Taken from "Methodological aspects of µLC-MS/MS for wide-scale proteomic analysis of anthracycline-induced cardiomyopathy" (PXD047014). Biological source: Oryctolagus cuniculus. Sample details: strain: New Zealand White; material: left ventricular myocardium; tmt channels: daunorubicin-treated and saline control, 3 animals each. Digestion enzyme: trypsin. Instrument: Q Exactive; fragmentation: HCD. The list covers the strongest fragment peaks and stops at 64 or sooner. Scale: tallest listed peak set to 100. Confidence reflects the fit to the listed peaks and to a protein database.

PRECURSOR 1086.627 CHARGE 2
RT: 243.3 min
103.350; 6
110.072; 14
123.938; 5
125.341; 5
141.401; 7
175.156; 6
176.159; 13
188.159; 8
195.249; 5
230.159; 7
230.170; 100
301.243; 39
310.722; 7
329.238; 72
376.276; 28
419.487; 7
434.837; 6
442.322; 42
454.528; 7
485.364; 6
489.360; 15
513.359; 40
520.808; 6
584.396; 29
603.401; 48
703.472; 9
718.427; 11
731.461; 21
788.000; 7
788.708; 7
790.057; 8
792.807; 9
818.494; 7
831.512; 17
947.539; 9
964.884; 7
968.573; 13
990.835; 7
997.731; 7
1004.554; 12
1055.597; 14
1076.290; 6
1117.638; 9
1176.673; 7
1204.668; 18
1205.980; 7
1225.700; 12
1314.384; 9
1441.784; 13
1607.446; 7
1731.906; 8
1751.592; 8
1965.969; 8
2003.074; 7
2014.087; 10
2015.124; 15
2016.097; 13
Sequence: (tmt)-VLAAFSEGLSHLDNLK(tmt)
Estimated confidence: 0.99
Modified residues: a TMT 6/10/11-plex tag on the N-terminus and a TMT 6/10/11-plex tag on K16; Molecular formula: C93[13C]8H164N22[15N]2O28; Theoretical neutral mass: 2171.2356 Da; From protein: Hemoglobin subunit beta-1/2 (HBB1, P02057); Observed mass: 2171.239 Da; Residues whose order the peaks leave open: none
Peak assignments:
110.072 → imm. H
230.170 → tag ion
301.243 → a1
329.238 → b1
376.276 → y1
442.322 → b2
485.364 → a3
489.360 → y2
513.359 → b3
584.396 → b4
603.401 → y3
703.472 → a5
718.427 → y4
731.461 → b5
818.494 → b6
831.512 → y5
947.539 → b7
968.573 → y6
1004.554 → b8
1055.597 → y7
1117.638 → b9
1176.673 → a10
1204.668 → b10
1225.700 → y9
1441.784 → y11